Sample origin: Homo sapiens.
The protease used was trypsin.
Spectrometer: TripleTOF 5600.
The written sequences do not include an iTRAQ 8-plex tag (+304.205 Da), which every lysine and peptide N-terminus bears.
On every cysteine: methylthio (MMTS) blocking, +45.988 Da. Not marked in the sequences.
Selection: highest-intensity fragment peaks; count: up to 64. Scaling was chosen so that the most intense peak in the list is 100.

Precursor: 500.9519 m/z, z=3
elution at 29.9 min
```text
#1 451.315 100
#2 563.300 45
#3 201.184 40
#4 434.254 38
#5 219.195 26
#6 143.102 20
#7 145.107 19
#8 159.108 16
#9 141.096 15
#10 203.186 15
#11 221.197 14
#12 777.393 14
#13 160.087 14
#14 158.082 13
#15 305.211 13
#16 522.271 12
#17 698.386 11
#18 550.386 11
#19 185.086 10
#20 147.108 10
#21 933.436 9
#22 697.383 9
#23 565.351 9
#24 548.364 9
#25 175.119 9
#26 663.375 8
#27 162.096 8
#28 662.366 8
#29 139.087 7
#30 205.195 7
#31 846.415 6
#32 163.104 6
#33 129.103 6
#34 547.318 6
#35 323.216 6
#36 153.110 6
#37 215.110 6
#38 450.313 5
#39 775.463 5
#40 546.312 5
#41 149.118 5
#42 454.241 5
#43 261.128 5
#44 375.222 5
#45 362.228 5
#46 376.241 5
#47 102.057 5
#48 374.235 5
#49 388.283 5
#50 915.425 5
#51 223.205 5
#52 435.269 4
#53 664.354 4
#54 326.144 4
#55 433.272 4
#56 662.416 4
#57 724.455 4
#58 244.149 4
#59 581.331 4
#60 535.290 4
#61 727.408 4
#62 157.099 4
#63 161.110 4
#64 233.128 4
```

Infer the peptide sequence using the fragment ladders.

Neutral precursor mass: 1499.834 Da, from m/z 500.9519 at charge 3+.

y ladder (C-terminus first), start = water + proton (19.018):
y1 451.315: +432.297 = K(+304.21)
y2 550.386: +99.071 = V
y4 724.455: +174.069 = perhaps S + S
Remaining mass between the last y ion and MH+: 776.39 = a gap that this step does not resolve

b series read N-terminus first; origin at a proton (1.007):
b1 434.254: +433.247 = E with the terminal +304.21
b2 563.300: +129.046 = E
b3 662.366: +99.066 = V
b4 777.393: +115.027 = D

That gives EEVD(174.069 Da)VK; these steps do not settle the rest.

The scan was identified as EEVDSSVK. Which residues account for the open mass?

The gap of 174.069 is SS, calculated 174.064.
Peptide mass: 1499.829 Da (calculated).

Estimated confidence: 99%
Peak identities: 451.315 = y1, 563.300 = b2, 434.254 = b1, 777.393 = b4, 305.211 = whole tag, 550.386 = y2, 662.366 = b3, 846.415 = b5-H2O, 724.455 = y4